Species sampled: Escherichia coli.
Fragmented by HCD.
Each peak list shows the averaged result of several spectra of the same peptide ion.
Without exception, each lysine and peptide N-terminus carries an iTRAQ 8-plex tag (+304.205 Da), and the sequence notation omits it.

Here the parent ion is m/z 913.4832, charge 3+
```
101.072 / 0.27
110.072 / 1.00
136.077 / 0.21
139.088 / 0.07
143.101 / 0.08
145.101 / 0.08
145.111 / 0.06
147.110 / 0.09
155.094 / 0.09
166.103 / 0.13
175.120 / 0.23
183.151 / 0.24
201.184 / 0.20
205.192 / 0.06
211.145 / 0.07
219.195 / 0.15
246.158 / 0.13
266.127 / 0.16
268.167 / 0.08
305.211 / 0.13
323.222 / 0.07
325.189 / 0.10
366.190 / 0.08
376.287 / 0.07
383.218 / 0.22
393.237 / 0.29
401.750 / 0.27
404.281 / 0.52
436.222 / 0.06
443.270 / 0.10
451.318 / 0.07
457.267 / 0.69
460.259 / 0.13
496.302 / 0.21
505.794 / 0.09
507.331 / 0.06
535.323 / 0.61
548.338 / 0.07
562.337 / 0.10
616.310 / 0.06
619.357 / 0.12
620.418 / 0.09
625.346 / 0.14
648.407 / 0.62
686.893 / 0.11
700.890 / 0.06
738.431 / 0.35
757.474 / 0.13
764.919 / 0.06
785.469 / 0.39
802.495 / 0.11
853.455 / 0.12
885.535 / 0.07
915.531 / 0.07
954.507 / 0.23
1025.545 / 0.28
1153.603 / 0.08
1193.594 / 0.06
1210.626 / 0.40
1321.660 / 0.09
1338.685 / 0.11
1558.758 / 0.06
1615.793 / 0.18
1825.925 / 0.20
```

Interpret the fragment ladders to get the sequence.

The uncharged mass of the precursor at m/z 913.4832 (3+) is 2737.428 Da.

Series: y; read from: C-terminus; start: water plus a proton (19.018):
y1 175.120: +156.102 = R
y2 246.158: +71.038 = A
y3 383.218: +137.060 = H
y4 496.302: +113.084 = L/I
y5 625.346: +129.044 = E
y6 738.431: +113.085 = L/I
y7 853.455: +115.024 = D
y8 954.507: +101.052 = T
y9 1025.545: +71.038 = A
y10 1153.603: +128.058 = Q
y11 1210.626: +57.023 = G
y12 1338.685: +128.059 = Q
y14 1558.758: +220.073 = a gap that fits G + Y (order open)
y15 1615.793: +57.035 = G
y17 1825.925: +210.132 = a gap that fits L/I + P (order open)
Final y -> MH+: 912.51 = residues left unassigned

Reading the b ions from the N-terminus, with a proton (1.007) as the start:
b1 404.281: +403.274 = V with the terminal +304.21
b2 535.323: +131.042 = M
b3 648.407: +113.084 = L/I
b4 785.469: +137.062 = H

Joining the ladders at b 785.469 and y 1825.925: 128.05 = Q

Sequence with mass gaps: VMLHQ[gap 210.132]G[gap 220.073]QGQATDLELHAR. L = Leu or Ile.

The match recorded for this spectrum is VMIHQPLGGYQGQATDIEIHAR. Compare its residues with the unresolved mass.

210.132 Da is PL, whose residues add up to 210.137.
220.073 Da is GY, whose residues add up to 220.085.
Total: 2737.428 Da calculated, 2737.428 Da from the precursor.

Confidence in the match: 99%
Labelled peaks: imm Q (101.072); imm H (110.072); imm Y (136.077); y1+ (175.120); int(PL-CO) (183.151); int(PL) (211.145); y2+ (246.158); int(HQ) (266.127); int(PLG) (268.167); whole tag (305.211); int(PLGG) (325.189); y3-NH3+ (366.190); a1+ (376.287); y3+ (383.218); b4++ (393.237); b1+ (404.281); b5++ (457.267); y4+ (496.302); b6++ (505.794); a2+ (507.331); b2+ (535.323); b7++ (562.337); int(PLGGYQ) (616.310); b9++ (619.357); a3+ (620.418); y5+ (625.346); b3+ (648.407); b10++ (700.890); y6+ (738.431); a4+ (757.474); b11++ (764.919); b4+ (785.469); y7+ (853.455); y8+ (954.507); y9+ (1025.545); y10+ (1153.603); y11-NH3+ (1193.594); y11+ (1210.626); y12-NH3+ (1321.660); y12+ (1338.685); y14+ (1558.758); y15+ (1615.793); y17+ (1825.925)